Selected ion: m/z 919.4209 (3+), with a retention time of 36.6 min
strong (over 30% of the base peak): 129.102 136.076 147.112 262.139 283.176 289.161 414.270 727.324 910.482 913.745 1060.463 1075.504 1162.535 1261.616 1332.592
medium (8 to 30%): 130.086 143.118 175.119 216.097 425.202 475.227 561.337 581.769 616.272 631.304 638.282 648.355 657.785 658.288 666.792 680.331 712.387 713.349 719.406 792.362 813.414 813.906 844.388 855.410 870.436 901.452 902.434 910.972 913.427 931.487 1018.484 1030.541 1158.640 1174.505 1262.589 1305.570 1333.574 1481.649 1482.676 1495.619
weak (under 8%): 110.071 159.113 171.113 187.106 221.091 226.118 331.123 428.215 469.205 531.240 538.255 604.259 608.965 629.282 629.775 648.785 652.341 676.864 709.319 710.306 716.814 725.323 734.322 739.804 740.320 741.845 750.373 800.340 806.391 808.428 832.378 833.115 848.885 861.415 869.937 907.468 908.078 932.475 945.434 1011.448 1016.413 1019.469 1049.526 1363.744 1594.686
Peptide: GIAGREEMTDNTGYVSGYKGSGTYDK (99%)
Modified residues: none; Calculated monoisotopic mass: 2755.2395 Da; Error: +0.5 ppm; Share of listed intensity explained: 56%; Protein: Tubulin polymerization-promoting protein family member 2 (TPPP2, P59282); Position in protein: 142-167; Order taken from the database: G1-I2, A3-E7, G20-T23
Peak annotations: y11 = 1162.535; immonium Y = 136.076; y7 = 727.324; y1-18 = 129.102; b13 = 1332.592; y10 = 1075.504; p-17^3 = 913.745; y1 = 147.112; b10 = 1060.463; y12 = 1261.616; y2 = 262.139; y8 = 855.410; y11^2 = 581.769; p-18^3 = 913.427; b13-17^2 = 658.288; b13^2 = 666.792; b7 = 713.349; a2 = 143.118; b13-18^2 = 657.785; y12^2 = 631.304; internal-NT = 216.097; y1-17 = 130.086; b14 = 1495.619; y3 = 425.202; b8 = 844.388; b11 = 1174.505; y9 = 1018.484; b25^2 = 1305.570; b12^2 = 638.282; b2 = 171.113; y16^2 = 848.885; b12-17^2 = 629.775; b12-18^2 = 629.282; b15 = 1594.686; b9 = 945.434; y8^2 = 428.215; internal-TDN = 331.123; b14-17^2 = 739.804; internal-GY = 221.091; y10^2 = 538.255; b16-18^2 = 832.378; y7-17 = 710.306; y7-18 = 709.319; internal-VS-28 = 159.113; internal-VS = 187.106

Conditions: The biological material was derived from Homo sapiens. Sample details: material: ejaculated spermatozoa. Protease used: trypsin. Fragmentation | HCD.